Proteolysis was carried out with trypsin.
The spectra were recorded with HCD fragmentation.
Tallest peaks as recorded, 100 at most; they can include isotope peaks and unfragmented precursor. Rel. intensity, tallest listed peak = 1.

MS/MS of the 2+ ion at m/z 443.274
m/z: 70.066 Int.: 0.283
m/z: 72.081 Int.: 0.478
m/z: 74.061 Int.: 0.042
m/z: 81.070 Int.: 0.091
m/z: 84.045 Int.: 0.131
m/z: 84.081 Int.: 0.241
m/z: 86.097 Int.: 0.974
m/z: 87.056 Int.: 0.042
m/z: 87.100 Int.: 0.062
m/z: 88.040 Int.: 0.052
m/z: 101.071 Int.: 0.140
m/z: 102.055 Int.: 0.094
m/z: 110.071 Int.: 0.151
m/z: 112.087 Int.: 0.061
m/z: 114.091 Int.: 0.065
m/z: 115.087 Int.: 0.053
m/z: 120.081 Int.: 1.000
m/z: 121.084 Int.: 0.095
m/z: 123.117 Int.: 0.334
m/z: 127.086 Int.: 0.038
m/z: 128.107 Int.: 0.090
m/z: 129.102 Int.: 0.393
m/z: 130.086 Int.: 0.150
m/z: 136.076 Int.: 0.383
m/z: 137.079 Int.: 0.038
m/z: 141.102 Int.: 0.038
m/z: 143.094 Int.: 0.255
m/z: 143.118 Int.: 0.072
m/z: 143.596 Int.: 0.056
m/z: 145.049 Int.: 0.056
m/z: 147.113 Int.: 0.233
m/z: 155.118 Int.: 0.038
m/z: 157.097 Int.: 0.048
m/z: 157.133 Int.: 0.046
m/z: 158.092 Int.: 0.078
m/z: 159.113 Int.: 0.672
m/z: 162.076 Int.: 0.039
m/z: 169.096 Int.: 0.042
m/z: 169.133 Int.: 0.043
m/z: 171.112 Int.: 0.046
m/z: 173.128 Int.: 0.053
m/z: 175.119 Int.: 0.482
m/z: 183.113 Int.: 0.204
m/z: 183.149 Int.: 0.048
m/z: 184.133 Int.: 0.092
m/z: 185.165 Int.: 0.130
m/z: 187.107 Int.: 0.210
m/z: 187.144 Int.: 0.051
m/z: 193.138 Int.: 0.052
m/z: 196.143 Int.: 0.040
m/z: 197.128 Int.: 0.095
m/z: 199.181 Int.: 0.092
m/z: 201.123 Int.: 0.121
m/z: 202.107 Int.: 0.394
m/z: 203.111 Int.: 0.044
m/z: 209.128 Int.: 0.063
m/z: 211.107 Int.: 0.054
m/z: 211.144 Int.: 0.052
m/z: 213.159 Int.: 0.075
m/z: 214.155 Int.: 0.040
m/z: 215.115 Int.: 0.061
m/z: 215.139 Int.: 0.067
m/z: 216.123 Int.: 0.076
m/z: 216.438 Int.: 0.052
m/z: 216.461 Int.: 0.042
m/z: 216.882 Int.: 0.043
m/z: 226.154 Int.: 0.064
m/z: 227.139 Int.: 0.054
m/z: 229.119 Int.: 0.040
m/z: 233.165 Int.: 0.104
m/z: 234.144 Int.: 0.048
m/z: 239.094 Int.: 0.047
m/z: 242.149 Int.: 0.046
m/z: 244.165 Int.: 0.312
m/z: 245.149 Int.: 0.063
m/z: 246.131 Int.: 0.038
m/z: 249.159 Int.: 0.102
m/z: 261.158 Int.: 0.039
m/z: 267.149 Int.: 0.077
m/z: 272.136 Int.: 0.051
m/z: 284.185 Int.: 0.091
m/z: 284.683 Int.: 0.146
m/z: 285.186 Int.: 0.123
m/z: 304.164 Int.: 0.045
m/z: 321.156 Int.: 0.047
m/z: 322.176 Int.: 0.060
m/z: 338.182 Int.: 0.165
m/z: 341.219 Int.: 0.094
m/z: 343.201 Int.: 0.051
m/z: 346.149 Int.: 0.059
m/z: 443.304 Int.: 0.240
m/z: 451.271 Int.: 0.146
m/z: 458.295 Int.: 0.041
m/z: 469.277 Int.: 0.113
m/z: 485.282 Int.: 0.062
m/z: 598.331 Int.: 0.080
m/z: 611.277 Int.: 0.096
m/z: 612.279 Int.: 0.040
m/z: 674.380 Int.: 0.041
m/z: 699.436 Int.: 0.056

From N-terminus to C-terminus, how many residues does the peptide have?
Residues: 8.

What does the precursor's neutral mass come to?
Result 884.533 Da; calc: (m/z − 1.00728) × 2.

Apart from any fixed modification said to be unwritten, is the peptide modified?
No, nothing to report.

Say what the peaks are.
y1 +K: 147.113
y2 +P: 244.165
y4 +TL: 458.295
y6 +QI: 699.436
b2 +SV: 187.107
y1-H2O: 129.102
y1-NH3: 130.086
y2-H2O: 226.154
y2-NH3: 227.139
y6-H2O++: 341.219
b2-H2O: 169.096
a2: 159.113
Imm-P: 70.066
Imm-V: 72.081
Imm-T: 74.061
Imm-Q-NH3: 84.045
Imm-K-NH3: 84.081
Imm-L/I: 86.097
Imm-Q: 101.071
Imm-L/I M+1: 87.100

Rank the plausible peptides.
SVQITLPK (99%)

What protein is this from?
Dyslexia-associated protein KIAA0319-like protein (Kiaa0319l, Q8K135), residues 315 to 322; it is shared, with other genes numbering 1.

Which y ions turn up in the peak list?
y1, y2, y4 and y6.

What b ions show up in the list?
b2.

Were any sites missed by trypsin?
It has none.